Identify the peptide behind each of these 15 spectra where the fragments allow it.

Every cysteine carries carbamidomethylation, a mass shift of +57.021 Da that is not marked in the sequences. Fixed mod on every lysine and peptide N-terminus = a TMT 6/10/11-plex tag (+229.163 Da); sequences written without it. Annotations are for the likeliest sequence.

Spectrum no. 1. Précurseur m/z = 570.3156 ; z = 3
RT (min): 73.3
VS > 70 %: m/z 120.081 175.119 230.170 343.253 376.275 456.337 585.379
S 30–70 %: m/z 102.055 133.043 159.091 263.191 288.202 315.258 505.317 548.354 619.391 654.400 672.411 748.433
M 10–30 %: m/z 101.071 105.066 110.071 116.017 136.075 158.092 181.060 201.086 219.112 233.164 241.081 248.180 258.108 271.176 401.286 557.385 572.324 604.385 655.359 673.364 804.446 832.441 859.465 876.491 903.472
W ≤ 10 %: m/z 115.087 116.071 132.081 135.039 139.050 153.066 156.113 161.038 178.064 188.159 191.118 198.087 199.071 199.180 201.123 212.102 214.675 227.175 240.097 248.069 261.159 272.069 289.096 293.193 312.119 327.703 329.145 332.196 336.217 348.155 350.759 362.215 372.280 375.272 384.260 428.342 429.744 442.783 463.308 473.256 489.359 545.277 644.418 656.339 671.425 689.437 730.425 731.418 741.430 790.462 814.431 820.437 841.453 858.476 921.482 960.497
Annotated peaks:
175.119: y1
288.202: y2
401.286: y3
548.354: y4
619.391: y5
748.433: y6
876.491: y7
343.253: b1
456.337: b2
585.379: b3
672.411: b4
832.441: b5
960.497: b6
158.092: y1-NH3
271.176: y2-NH3
384.260: y3-NH3
730.425: y6-H2O
858.476: y7-H2O
859.465: y7-NH3
429.744: y7-H2O++
654.400: b4-H2O
814.431: b5-H2O
315.258: a1
428.342: a2
557.385: a3
644.418: a4
804.446: a5
191.118: int. AF-CO
199.180: int. IL-CO
201.086: int. EA
219.112: int. AF
227.175: int. IL
233.164: int. FI-CO
240.097: int. QE-H2O
248.069: int. SC
258.108: int. QE
261.159: int. FI
289.096: int. CQ
329.145: int. QEA
332.196: int. AFI
348.155: int. EAF
101.071: immonium Q
102.055: immonium E
120.081: immonium F
133.043: immonium C(cam)
230.170: whole tag
Top candidate: IIESCQEAFILR isolated at M+1
Chance of being right: 99%
Modified residues: only the fixed ones; Cleavages seen: 11 of 11; Order not shown by the fragments: none

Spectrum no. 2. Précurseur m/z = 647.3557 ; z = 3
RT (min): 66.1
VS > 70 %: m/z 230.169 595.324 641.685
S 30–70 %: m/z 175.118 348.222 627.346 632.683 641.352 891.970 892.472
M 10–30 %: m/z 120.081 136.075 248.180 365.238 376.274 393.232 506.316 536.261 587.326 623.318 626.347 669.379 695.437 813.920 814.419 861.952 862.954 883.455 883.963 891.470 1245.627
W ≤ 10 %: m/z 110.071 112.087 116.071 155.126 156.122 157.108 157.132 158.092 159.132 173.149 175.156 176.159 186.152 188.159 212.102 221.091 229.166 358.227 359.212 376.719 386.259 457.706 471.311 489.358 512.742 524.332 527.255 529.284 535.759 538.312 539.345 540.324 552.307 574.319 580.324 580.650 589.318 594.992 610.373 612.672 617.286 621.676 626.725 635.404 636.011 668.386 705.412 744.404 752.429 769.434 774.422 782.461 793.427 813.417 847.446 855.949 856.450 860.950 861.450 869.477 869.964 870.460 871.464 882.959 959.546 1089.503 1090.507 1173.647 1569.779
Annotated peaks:
175.118: y1
695.437: y3
348.222: y3++
529.284: y6++
774.422: y10++
393.232: b1
506.316: b2
669.379: b3
782.461: b4
1245.627: b8
157.108: y1-H2O
158.092: y1-NH3
627.346: y8-H2O++
365.238: a1
641.352: precursor-H2O+++
641.685: precursor-NH3+++
112.087: immonium R-NH3
136.075: immonium Y
230.169: whole tag
Top candidate: YLYLTPQDYKR plus a sodium ion in place of a proton (+21.982 Da), site not determined
Chance of being right: 90%

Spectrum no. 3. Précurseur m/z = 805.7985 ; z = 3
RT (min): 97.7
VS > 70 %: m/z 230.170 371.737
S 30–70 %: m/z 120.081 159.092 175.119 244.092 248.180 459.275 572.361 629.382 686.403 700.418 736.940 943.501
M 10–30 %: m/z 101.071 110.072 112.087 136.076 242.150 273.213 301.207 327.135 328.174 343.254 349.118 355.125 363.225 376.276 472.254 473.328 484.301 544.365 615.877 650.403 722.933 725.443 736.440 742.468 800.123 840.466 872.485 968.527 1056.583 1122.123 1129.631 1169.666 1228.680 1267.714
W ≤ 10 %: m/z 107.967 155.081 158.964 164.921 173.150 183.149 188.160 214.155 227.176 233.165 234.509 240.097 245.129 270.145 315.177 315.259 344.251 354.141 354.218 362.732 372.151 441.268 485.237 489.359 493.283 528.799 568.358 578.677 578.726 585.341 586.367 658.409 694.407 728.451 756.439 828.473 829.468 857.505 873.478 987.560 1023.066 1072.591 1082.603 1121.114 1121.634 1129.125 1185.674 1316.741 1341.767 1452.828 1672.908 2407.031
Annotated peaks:
175.119: y1
742.468: y6
371.737: y6++
493.283: y8++
736.440: y12++
301.207: b1
459.275: b3
572.361: b4
700.418: b5
828.473: b6
943.501: b7
1056.583: b8
1169.666: b9
1316.741: b10
1672.908: b13
484.301: y4-NH3
725.443: y6-NH3
363.225: y6-NH3++
840.466: y7-NH3
968.527: y8-NH3
1228.680: y10-NH3
1341.767: y11-NH3
441.268: b3-H2O
273.213: a1
344.251: a2
544.365: a4
372.151: int. QQD
485.237: int. LQQD
101.071: immonium Q
112.087: immonium R-NH3
120.081: immonium F
230.170: whole tag
736.940: y12++ 13C
Top candidate: AASLQQDLLFLQDQLGLRR isolated at M+1
Chance of being right: 99%
Modified residues: only the fixed ones; Cleavages seen: 12 of 18; Order not shown by the fragments: A2-S3, Q12-D13, Q14-R18

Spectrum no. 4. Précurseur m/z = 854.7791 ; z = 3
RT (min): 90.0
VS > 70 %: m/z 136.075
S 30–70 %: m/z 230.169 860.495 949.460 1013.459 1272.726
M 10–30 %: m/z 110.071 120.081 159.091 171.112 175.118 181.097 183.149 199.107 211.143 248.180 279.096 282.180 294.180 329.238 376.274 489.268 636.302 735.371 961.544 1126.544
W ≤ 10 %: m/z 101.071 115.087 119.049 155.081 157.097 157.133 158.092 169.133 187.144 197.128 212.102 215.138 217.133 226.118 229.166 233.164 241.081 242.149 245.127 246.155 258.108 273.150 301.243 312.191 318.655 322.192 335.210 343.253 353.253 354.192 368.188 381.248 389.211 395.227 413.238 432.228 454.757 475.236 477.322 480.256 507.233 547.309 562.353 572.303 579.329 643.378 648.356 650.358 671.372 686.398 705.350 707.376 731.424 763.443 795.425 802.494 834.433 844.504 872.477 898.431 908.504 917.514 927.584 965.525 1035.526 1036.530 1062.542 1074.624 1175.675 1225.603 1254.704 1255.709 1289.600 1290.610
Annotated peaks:
175.118: y1
246.155: y2
480.256: y4
650.358: y6
763.443: y7
860.495: y8
961.544: y9
1074.624: y10
1175.675: y11
1272.726: y12
329.238: b1
489.268: b2
636.302: b3
735.371: b4
898.431: b5
1013.459: b6
1126.544: b7
1289.600: b8
158.092: y1-NH3
1255.709: y12-NH3
572.303: b3-CH4SO
671.372: b4-CH4SO
834.433: b5-CH4SO
949.460: b6-CH4SO
1062.542: b7-CH4SO
1225.603: b8-CH4SO
301.243: a1
707.376: a4
242.149: int. AVA
282.180: int. PLA
294.180: int. PTL-H2O
312.191: int. PTL
381.248: int. PLAV
413.238: int. PTLT
136.075: immonium Y
230.169: whole tag
1290.610: b8 13C
Top candidate: VCM[Oxidation]VYDLYPTLTPLAVAYAR isolated at M+1
Chance of being right: 99%
Modified residues: oxidation on M3; Cleavages seen: 17 of 19; Order not shown by the fragments: A15-V16, A17-Y18

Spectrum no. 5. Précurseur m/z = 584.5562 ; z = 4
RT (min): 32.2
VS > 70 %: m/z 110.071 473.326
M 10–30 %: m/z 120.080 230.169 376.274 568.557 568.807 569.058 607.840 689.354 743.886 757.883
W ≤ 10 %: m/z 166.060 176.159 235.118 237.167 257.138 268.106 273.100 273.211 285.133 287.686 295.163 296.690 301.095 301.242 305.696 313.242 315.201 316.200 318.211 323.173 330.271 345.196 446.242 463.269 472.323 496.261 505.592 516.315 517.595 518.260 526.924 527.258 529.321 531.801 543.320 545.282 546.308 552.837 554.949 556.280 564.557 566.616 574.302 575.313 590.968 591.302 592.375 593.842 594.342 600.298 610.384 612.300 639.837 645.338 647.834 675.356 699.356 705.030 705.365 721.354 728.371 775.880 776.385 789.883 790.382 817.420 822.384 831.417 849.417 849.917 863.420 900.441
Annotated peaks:
376.274: y1
473.326: y2
237.167: y2++
610.384: y3
305.696: y3++
345.196: b1
446.242: b2
574.302: b3
645.338: b4
575.313: b6++
639.837: b7++
721.354: b8++
789.883: b9++
526.924: b9+++
863.420: b10++
592.375: y3-H2O
728.371: b5-CH4SO
546.308: a3
568.557: precursor-CH4SO++++
235.118: int. HP
257.138: int. HF-CO
273.100: int. M[Dioxidation]H-CO
285.133: int. HF
301.095: int. M[Dioxidation]H
110.071: immonium H
120.080: immonium F
230.169: whole tag
568.807: precursor-CH4SO++++ 13C
569.058: precursor-CH4SO++++ 13C2
790.382: b9++ 13C
Top candidate: DTQAM[Oxidation]KEM[Dioxidation]HFHPK
Chance of being right: 90%
Modified residues: oxidation on M5 and dioxidation on M8; Mass error: -4.8 ppm; Cleavages seen: 11 of 12; Order not shown by the fragments: M5-K6

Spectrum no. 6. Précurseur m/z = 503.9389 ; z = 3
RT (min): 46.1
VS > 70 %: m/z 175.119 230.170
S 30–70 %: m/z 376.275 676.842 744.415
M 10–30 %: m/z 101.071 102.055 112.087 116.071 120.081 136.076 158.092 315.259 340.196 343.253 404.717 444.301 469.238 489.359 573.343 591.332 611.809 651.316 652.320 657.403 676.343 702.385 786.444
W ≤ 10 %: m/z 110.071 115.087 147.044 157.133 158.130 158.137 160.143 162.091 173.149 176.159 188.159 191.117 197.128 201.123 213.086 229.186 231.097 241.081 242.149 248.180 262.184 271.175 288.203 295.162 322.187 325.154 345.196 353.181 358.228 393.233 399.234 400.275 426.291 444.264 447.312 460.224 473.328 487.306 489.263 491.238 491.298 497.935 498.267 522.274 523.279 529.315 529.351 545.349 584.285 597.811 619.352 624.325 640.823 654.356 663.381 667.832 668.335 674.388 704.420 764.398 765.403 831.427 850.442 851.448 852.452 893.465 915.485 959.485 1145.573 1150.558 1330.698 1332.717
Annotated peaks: nothing assigned
Top candidate: unidentified

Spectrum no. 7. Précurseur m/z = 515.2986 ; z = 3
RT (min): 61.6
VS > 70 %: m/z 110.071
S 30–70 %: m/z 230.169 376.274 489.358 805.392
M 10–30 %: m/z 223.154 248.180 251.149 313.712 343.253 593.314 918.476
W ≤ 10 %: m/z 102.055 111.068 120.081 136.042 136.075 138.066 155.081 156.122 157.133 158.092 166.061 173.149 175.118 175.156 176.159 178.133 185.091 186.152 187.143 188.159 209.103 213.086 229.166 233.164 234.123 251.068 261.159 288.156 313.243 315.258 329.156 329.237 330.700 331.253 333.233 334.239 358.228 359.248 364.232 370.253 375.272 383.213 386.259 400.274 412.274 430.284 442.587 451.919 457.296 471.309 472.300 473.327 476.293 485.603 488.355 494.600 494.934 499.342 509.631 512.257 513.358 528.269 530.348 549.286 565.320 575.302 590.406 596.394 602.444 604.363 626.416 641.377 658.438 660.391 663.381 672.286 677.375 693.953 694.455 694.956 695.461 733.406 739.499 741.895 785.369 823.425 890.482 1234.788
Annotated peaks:
376.274: y1
489.358: y2
626.416: y3
313.712: y3++
739.499: y4
370.253: y4++
476.293: y6++
343.253: b1
430.284: b2
593.314: b3
805.392: b5
918.476: b6
528.269: b7++
359.248: y1-NH3
412.274: b2-H2O
575.302: b3-H2O
315.258: a1
565.320: a3
890.482: a6
185.091: int. PD-CO
213.086: int. PD
223.154: int. LH-CO
251.068: int. SM[Dioxidation]
251.149: int. LH
364.232: int. LHL
110.071: immonium H
230.169: whole tag
Top candidate: ISM[Dioxidation]PDLHLK
Chance of being right: 90%
Modified residues: dioxidation on M3; Mass error: -6.8 ppm; Cleavages seen: 7 of 8; Order not shown by the fragments: P4-D5

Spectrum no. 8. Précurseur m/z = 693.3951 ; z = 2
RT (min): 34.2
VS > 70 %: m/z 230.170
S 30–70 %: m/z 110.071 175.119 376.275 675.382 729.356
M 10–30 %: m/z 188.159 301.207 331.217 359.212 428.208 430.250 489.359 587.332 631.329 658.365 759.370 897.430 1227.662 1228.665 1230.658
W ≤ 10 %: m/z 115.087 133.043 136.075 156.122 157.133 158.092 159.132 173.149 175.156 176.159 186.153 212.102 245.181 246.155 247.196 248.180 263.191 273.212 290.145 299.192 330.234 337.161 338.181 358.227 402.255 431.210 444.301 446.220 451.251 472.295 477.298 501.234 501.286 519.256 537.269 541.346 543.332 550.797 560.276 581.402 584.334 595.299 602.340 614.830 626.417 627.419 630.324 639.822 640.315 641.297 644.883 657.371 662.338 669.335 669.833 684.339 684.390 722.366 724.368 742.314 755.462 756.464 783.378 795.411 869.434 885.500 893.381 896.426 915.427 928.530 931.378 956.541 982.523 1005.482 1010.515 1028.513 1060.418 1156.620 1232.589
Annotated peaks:
376.275: y1
489.359: y2
626.417: y3
755.462: y4
301.207: b1
430.250: b2
501.286: b3
630.324: b4
759.370: b5
896.426: b6
273.212: a1
402.255: a2
110.071: immonium H
230.170: whole tag
627.419: y3 13C
631.329: b4 13C
756.464: y4 13C
897.430: b6 13C
Top candidate: AEAEEHLK isolated at M+1
Chance of being right: 99%
Modified residues: only the fixed ones; Cleavages seen: 7 of 7; Order not shown by the fragments: none

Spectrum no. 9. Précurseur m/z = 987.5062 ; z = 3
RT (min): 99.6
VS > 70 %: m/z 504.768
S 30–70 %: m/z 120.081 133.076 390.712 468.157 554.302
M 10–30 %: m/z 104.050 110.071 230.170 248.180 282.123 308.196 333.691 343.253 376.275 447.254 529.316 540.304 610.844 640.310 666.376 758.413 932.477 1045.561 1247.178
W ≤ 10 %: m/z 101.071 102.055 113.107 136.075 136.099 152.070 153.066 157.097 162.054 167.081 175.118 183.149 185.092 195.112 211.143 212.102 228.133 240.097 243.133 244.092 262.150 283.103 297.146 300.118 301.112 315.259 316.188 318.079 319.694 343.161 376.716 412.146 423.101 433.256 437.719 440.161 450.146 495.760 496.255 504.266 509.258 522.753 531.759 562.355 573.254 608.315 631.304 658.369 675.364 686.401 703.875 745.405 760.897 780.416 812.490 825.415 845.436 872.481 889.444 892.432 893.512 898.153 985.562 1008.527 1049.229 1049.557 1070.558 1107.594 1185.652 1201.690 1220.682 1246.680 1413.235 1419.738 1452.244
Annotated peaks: nothing assigned
Top candidate: no peptide assigned

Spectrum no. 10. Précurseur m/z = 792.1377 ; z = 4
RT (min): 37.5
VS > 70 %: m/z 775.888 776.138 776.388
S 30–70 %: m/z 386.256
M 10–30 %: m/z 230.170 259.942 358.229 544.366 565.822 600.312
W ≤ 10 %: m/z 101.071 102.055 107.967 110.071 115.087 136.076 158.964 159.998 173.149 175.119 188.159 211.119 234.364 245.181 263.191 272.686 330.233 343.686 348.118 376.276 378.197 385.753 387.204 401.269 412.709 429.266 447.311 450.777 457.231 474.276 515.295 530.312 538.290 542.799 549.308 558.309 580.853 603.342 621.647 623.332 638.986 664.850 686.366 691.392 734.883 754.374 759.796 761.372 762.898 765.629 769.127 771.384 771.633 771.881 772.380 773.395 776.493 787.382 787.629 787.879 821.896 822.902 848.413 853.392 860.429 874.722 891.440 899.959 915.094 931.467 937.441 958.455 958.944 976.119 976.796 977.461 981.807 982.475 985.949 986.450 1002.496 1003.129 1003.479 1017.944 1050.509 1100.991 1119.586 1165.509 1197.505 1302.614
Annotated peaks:
376.276: y1
447.311: y2
544.366: y3
272.686: y3++
386.256: y5++
450.777: y6++
515.295: y7++
565.822: y8++
623.332: y9++
621.647: y15+++
358.229: b1
429.266: b2
558.309: b3
686.366: b4
773.395: b5
860.429: b6
931.467: b7
1002.496: b8
1302.614: b11
1017.944: b18++
1197.505: b21++
330.233: a1
401.269: a2
530.312: a3
775.888: precursor-CH4SO++++
787.382: precursor-H2O++++
787.629: precursor-NH3++++
101.071: immonium Q
102.055: immonium E
230.170: whole tag
776.138: precursor-CH4SO++++ 13C
776.388: precursor-CH4SO++++ 13C2
787.879: precursor-NH3++++ 13C
Top candidate: QAEQSSAAGQDGEAGRM[Oxidation]DTEEARPAK isolated at M+1
Chance of being right: 99%
Modified residues: oxidation on M17; Cleavages seen: 17 of 25; Order not shown by the fragments: G9-D11, G12-M17, A22-R23

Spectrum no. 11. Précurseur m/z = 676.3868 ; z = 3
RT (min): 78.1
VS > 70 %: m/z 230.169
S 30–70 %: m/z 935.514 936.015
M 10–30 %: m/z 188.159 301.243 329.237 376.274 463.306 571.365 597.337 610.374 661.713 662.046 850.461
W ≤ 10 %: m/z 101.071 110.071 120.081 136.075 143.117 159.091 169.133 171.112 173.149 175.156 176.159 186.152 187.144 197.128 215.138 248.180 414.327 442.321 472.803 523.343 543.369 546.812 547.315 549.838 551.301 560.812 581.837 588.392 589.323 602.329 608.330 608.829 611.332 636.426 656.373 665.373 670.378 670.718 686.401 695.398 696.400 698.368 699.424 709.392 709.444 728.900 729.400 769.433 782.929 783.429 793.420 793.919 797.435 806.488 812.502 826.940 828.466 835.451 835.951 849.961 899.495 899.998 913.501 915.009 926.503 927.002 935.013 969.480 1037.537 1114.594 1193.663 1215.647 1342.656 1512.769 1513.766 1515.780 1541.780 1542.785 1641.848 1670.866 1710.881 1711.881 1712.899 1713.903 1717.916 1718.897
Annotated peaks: nothing assigned
Top candidate: no peptide assigned

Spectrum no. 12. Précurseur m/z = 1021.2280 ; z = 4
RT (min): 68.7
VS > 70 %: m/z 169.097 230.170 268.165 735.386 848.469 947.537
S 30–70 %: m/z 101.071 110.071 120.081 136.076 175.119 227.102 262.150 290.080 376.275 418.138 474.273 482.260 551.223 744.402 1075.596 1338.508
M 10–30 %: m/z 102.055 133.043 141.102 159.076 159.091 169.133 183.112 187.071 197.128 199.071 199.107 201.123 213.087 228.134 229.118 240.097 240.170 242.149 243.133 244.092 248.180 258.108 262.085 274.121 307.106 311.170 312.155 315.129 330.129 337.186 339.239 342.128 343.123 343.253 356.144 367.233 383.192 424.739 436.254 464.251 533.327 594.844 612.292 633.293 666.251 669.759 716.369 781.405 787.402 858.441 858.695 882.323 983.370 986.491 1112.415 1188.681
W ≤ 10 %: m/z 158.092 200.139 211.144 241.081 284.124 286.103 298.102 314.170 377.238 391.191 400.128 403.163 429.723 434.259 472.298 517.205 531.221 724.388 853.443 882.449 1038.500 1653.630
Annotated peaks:
175.119: y1
262.150: y2
391.191: y3
551.223: y4
666.251: y5
882.323: y7
983.370: y8
1112.415: y9
1338.508: y11
669.759: y11++
377.238: b1
434.259: b2
533.327: b3
735.386: b5
848.469: b6
947.537: b7
1075.596: b8
1188.681: b9
158.092: y1-NH3
268.165: int. VPA
314.170: int. VVD
315.129: int. GEQ
356.144: int. PEE
367.233: int. VPAV
400.128: int. CEQ-H2O
403.163: int. LCE
418.138: int. CEQ
482.260: int. PAVVD
517.205: int. CEQV
531.221: int. QLCE
101.071: immonium Q
102.055: immonium E
120.081: immonium F
133.043: immonium C(cam)
230.170: whole tag
Top candidate: FGVSDLVQLCEQVPAVVDLEGEQPEETSEDCESR isolated at M+2
Chance of being right: 95%
Modified residues: only the fixed ones; Cleavages seen: 17 of 33; Order not shown by the fragments: S4-D5, C10-Q23, P24-E25, S28-E29

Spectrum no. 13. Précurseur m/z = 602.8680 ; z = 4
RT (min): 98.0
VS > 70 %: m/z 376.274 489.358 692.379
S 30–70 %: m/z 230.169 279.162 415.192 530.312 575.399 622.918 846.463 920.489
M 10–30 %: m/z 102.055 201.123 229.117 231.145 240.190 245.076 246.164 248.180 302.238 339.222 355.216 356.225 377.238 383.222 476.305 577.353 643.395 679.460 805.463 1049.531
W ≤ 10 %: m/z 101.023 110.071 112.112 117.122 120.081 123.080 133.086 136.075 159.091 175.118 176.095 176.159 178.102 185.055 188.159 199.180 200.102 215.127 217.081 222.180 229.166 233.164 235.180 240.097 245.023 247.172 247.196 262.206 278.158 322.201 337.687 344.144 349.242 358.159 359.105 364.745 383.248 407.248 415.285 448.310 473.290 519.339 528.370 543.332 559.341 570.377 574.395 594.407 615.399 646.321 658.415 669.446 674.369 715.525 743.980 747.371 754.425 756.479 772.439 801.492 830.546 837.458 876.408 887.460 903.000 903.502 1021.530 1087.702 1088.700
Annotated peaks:
376.274: y1
489.358: y2
715.525: y4
830.546: y5
594.407: y6++
622.918: y7++
679.460: y8++
743.980: y9++
801.492: y10++
377.238: b1
476.305: b2
577.353: b3
692.379: b4
805.463: b5
920.489: b6
1049.531: b7
846.463: b11++
903.000: b12++
559.341: b3-H2O
674.369: b4-H2O
837.458: b11-H2O++
349.242: a1
448.310: a2
1021.530: a7
201.123: int. VT
217.081: int. TD
229.117: int. DI
245.076: int. DE
344.144: int. DID
358.159: int. IDE
415.285: int. GK
473.290: int. KD
528.370: int. LGK
530.312: int. GKD
643.395: int. LGKD
102.055: immonium E
120.081: immonium F
230.169: whole tag
903.502: b12++ 13C
Top candidate: FVTDIDELGKDLLLK isolated at M+2
Chance of being right: 99%
Modified residues: only the fixed ones; Cleavages seen: 14 of 14; Order not shown by the fragments: none

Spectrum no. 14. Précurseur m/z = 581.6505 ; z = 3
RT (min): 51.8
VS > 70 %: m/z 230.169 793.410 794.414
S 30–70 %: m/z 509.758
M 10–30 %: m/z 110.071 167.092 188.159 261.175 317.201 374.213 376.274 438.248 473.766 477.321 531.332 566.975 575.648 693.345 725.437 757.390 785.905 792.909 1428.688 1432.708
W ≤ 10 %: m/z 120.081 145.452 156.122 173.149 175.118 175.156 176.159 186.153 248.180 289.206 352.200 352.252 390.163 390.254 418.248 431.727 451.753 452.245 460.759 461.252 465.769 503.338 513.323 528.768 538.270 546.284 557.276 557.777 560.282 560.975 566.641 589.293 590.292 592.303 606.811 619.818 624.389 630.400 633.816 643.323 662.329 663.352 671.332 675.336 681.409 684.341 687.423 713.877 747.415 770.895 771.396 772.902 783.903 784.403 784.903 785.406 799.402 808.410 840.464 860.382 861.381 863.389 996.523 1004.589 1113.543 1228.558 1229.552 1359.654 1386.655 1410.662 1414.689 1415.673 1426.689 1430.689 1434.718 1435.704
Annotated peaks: nothing assigned
Top candidate: no confident match

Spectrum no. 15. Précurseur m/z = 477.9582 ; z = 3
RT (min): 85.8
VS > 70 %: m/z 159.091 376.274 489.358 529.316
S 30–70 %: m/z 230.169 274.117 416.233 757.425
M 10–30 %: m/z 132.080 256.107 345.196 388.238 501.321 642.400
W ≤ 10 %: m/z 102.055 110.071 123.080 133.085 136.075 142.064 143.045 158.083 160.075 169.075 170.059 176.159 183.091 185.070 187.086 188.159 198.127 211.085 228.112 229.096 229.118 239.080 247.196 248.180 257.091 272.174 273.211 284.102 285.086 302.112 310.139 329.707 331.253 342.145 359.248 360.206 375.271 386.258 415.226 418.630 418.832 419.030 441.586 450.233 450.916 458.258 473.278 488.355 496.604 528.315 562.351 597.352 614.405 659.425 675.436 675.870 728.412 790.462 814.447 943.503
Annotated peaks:
376.274: y1
489.358: y2
675.436: y3
790.462: y4
345.196: b1
416.233: b2
529.316: b3
642.400: b4
757.425: b5
943.503: b6
359.248: y1-NH3
329.707: y3-NH3++
388.238: a2
501.321: a3
614.405: a4
229.118: int. LN[Deamidated]
274.117: int. N[Deamidated]W-CO
302.112: int. N[Deamidated]W
159.091: immonium W
230.169: whole tag
Top candidate: DALLN[Deamidated]WLK
Chance of being right: 99%
Modified residues: deamidation on N5; Mass error: -0.8 ppm; Cleavages seen: 7 of 7; Order not shown by the fragments: none

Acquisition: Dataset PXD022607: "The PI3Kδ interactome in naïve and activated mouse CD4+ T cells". The sample comes from Mus musculus. Conditions of this sample: material: CD4+ T cell blasts; extract: streptavidin affinity purification; mixed: p110δ-AviTag vs control pull-down, unstimulated vs TCR-stimulated. The proteins were cleaved with trypsin. Which instrument and fragmentation? Q Exactive Plus and HCD.